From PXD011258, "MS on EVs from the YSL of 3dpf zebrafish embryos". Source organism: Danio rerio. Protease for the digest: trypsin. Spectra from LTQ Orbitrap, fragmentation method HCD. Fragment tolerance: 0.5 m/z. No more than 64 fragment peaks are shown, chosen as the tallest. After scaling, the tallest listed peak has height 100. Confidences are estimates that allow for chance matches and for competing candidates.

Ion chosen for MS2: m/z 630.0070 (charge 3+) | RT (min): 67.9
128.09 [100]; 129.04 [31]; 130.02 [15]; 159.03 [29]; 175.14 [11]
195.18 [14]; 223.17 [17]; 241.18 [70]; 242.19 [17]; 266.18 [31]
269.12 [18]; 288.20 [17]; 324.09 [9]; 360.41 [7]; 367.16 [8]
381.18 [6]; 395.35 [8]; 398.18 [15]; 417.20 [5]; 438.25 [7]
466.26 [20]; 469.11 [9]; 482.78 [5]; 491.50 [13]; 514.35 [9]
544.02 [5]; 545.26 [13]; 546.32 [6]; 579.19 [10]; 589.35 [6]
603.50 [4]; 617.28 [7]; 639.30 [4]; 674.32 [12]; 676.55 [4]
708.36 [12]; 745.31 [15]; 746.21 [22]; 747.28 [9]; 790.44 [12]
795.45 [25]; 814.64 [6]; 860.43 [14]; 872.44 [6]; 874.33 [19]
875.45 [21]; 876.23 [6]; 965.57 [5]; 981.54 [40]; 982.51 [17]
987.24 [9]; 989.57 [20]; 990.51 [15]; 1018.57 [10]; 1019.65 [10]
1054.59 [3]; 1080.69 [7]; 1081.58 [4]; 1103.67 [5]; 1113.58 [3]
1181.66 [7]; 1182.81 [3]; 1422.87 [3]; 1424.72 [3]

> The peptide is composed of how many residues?
A total of 16 residues.

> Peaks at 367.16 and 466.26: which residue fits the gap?
The step is 99.10; valine (V) has residue mass 99.07 and matches it.

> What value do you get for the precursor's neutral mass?
1886.999 Da, i.e. (m/z − 1.00728) × 3.

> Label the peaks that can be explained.
175.14: y1
288.20: y2
417.20: y3
545.26: y4
708.36: y5
795.45: y6
398.18: y6++
981.54: y7
1080.69: y8
1181.66: y9
1422.87: y11
367.16: b4
466.26: b5
579.19: b6
790.44: b8-H2O
438.25: a5
491.50: y7++ or b13+++
159.03: immonium W
546.32: y4 isotope
982.51: y7 isotope
1081.58: y8 isotope
1182.81: y9 isotope

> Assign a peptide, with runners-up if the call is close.
AASHVLQTVWSYKELR [confident]